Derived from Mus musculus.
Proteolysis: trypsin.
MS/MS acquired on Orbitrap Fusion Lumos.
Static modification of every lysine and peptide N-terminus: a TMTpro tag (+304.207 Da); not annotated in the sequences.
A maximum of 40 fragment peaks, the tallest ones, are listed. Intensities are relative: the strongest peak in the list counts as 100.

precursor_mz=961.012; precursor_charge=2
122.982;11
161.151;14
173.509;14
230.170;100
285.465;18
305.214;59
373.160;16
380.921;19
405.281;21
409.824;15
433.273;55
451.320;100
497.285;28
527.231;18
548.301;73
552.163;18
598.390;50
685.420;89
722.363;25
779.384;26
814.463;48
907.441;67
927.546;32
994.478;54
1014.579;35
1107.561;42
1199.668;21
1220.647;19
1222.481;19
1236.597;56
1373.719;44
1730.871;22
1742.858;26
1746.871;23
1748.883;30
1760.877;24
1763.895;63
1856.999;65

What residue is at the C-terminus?
The residue is lysine (K).

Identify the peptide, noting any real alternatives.
1. QDSSGQSLESFK | 99%

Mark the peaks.
305.21 cleaved tag, 405.28 a1+, 433.27 b1+, 451.32 y1+, 548.30 b2+, 598.39 y2+, 685.42 y3+, 722.36 b4+, 779.38 b5+, 814.46 y4+, 907.44 b6+, 927.55 y5+, 994.48 b7+, 1014.58 y6+, 1107.56 b8+, 1199.67 y8+, 1236.60 b9+, 1373.72 y10+

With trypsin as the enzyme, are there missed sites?
Missed cleavages: none.

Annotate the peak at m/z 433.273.
The m/z 433.273 peak is b1+, meaning the first residue (Q), charge 1+.

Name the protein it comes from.
Myosin-binding protein C, fast-type (Mybpc2, Q5XKE0), residues 154 to 165.

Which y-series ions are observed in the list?
y1, y2, y3, y4, y5, y6, y8 and y10.